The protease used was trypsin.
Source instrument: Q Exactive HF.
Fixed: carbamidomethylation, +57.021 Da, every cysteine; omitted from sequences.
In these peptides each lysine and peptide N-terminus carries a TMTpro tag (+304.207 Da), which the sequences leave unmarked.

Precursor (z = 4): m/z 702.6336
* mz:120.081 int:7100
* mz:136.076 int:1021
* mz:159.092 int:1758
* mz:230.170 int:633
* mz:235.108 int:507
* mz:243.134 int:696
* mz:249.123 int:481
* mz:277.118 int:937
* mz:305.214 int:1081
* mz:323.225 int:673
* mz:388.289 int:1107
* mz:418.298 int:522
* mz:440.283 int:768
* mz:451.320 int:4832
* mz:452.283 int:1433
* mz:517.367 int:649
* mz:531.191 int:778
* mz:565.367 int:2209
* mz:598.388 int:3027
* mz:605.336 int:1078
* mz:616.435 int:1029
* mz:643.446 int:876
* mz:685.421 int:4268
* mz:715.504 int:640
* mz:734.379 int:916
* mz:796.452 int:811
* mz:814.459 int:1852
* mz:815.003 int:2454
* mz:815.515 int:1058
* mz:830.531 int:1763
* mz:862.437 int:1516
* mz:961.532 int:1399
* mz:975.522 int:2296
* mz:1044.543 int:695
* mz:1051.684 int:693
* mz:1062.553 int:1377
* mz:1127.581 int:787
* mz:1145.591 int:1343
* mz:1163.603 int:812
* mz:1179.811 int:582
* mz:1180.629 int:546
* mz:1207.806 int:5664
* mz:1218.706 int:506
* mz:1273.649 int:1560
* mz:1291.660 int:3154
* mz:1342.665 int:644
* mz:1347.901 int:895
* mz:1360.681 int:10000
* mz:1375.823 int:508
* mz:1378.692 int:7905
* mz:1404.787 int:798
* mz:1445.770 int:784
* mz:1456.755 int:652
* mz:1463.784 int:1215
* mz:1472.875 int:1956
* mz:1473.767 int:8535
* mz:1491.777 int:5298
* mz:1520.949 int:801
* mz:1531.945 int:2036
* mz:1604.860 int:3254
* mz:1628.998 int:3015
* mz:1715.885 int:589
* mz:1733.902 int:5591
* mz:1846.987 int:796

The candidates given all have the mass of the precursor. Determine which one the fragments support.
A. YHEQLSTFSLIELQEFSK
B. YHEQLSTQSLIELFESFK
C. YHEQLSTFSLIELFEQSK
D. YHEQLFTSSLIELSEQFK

B, namely YHEQLSTQSLIELFESFK. How many b and y ions match? 9 for A, 17 for B, 7 for C and 6 for D.

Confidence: confident
Annotation:
- F immonium, 120.081
- Y immonium, 136.076
- internal SF, 235.108
- internal IE, 243.134
- internal FE-CO, 249.123
- internal FE, 277.118
- cleaved tag, 305.214
- a(1), 440.283
- y(1), 451.320
- y(2), 598.388
- b(2), 605.336
- y(3), 685.421
- b(3), 734.379
- y(4)-H2O, 796.452
- y(4), 814.459
- b(4), 862.437
- y(5), 961.532
- b(5), 975.522
- b(6)-H2O, 1044.543
- b(6), 1062.553
- b(7)-H2O, 1145.591
- b(7), 1163.603
- b(8)-H2O, 1273.649
- b(8), 1291.660
- b(9)-H2O, 1360.681
- b(9), 1378.692
- a(10), 1463.784
- b(10)-H2O, 1473.767
- b(10), 1491.777
- b(11), 1604.860
- b(12)-H2O, 1715.885
- b(12), 1733.902
- b(13), 1846.987